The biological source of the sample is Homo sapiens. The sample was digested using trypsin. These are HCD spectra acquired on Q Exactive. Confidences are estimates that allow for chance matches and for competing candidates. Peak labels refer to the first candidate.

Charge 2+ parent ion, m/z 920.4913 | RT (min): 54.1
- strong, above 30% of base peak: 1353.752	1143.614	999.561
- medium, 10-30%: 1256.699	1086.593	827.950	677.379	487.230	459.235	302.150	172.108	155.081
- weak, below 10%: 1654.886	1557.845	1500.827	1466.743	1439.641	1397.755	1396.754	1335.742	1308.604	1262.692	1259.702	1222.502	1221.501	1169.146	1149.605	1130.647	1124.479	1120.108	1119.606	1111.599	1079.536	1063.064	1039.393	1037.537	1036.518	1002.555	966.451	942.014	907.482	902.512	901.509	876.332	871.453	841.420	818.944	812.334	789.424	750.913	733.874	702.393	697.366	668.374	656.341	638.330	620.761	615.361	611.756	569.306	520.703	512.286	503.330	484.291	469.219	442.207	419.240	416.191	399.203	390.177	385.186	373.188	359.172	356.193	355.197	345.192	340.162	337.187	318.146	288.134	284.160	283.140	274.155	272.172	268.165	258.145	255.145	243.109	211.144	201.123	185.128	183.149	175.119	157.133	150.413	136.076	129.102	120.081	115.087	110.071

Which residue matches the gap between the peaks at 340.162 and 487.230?
A gap of 147.068 fits phenylalanine (F), residue mass 147.068.

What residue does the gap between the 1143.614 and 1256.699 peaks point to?
That is a gap of 113.085, so it matches leucine or isoleucine (L/I) (residue mass 113.084).

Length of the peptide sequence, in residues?
Length: 19 residues.

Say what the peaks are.
120.081  imm(F)
155.081  internal-PG
175.119  y1
183.149  internal-PL-CO
201.123  internal-LS
211.144  internal-PL
255.145  y2-NH3
258.145  internal-LGS
268.165  internal-PLG
272.172  y2
283.140  b4
284.160  internal-SPV
302.150  internal-PGF
340.162  b5
355.197  internal-PLGS
373.188  internal-APGF
399.203  internal-PGFP
419.240  y3
459.235  a6
469.219  b6-H2O
487.230  b6
512.286  internal-PGFPL
569.306  internal-PGFPLG
615.361  y5
668.374  y13-H2O^2
677.379  y13^2
697.366  b8
702.393  y6
750.913  y14^2
789.424  y7
818.944  y16-H2O^2
827.950  y16^2
841.420  b10
902.512  y8
999.561  y9
1086.593  y10
1143.614  y11
1256.699  y12
1335.742  y13-H2O
1353.752  y13
1500.827  y14
1557.845  y15
1654.886  y16

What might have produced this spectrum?
GGAPGFPLGSPLSSPVFPR
Estimated confidence: 0.99
Other candidates: none

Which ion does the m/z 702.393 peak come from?
m/z 702.393 is y6: the last 6 residues (SPVFPR), charge 1+.

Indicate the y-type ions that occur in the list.
y1, y2, y3, y5, y6, y7, y8, y9, y10, y11, y12, y13, y14, y15 and y16.